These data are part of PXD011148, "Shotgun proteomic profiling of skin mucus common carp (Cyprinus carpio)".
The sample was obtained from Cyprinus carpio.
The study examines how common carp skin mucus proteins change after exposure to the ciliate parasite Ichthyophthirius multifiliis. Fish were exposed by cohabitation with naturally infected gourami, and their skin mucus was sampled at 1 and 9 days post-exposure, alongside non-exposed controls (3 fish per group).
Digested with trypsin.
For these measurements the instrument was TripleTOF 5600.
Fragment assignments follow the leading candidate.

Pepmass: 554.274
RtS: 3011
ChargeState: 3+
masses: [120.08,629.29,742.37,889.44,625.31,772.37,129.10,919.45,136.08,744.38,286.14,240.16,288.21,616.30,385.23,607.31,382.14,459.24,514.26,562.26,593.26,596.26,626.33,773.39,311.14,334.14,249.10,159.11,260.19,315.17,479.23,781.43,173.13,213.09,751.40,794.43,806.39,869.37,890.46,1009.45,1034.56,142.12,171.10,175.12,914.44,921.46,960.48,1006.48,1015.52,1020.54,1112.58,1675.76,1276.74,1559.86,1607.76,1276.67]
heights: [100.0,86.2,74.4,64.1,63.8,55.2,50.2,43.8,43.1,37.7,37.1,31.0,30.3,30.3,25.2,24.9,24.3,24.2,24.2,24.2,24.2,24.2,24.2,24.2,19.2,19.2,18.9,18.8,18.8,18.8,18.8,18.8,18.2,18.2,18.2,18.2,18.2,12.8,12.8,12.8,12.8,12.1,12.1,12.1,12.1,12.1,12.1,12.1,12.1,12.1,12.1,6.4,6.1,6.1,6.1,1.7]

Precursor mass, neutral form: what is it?
1659.800 Da = 3 × (m/z − 1.00728).

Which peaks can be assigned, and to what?
y4 = 514.26; y5 +D = 629.29; y6 +I = 742.37; y7 +F = 889.44; b3 +KGE = 315.17; b5 +FY = 625.31; b6 +F = 772.37; b7 +F = 919.45; y1-H2O = 129.10; a6 = 744.38; int GEF = 334.14; Imm-F = 120.08; Imm-Y = 136.08

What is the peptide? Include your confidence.
KGEFYFFIDEHTK
Confidence in the match: 99%
Not ruled out: -

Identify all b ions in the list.
b3, b5, b6 and b7.

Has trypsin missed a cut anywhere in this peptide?
1; cleavage was missed after K1.

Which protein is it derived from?
Epiplakin-like isoform X1 (LOC109112337, A0A9Q9Z5V9), residues 1773 to 1785 (shared; other genes: 2).